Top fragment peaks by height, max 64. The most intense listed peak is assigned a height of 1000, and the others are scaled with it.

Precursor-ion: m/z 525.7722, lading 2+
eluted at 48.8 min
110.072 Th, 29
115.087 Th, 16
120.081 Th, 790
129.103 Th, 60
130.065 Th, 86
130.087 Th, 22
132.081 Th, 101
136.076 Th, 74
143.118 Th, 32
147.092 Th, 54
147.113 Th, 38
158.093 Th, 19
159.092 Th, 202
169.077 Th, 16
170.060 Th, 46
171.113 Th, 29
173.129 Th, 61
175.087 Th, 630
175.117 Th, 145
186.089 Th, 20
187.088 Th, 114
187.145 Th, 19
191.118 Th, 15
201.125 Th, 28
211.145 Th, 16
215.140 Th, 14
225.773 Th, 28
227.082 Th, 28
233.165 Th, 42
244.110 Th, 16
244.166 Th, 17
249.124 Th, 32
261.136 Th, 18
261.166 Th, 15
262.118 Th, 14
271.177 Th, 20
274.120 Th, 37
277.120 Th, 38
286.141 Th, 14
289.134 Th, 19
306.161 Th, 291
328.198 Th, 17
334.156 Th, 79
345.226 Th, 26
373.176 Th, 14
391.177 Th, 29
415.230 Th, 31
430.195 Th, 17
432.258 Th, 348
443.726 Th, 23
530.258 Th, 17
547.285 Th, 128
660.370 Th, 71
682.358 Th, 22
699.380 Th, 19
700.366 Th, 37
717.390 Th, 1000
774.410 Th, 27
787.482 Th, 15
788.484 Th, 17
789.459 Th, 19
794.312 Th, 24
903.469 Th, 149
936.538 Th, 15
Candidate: FWGLDSGIR (0.65); alternatively FWGIDSGIR (0.35)
The sequence fits with Ile and with Leu.
Measured neutral mass: 1049.530 Da
Fragment annotation under the best match: 175.12 -> y(1), 345.23 -> y(3), 432.26 -> y(4), 547.29 -> y(5), 660.37 -> y(6), 717.39 -> y(7), 903.47 -> y(8), 334.16 -> b(2), 391.18 -> b(3), 158.09 -> y(1)-NH3, 271.18 -> y(2)-NH3, 328.20 -> y(3)-NH3, 415.23 -> y(4)-NH3, 530.26 -> y(5)-NH3, 699.38 -> y(7)-H2O, 700.37 -> y(7)-NH3, 443.73 -> y(8)-NH3++, 306.16 -> a(2), 143.12 -> GL-CO internal, 171.11 -> GL internal, 244.11 -> WG internal, 286.14 -> GLD internal, 120.08 -> Imm-F, 159.09 -> Imm-W

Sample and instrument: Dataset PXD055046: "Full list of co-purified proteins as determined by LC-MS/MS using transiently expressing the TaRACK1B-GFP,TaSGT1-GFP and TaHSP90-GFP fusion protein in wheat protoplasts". Taxon: Triticum aestivum. Protease for the digest: trypsin. Fragmentation: HCD.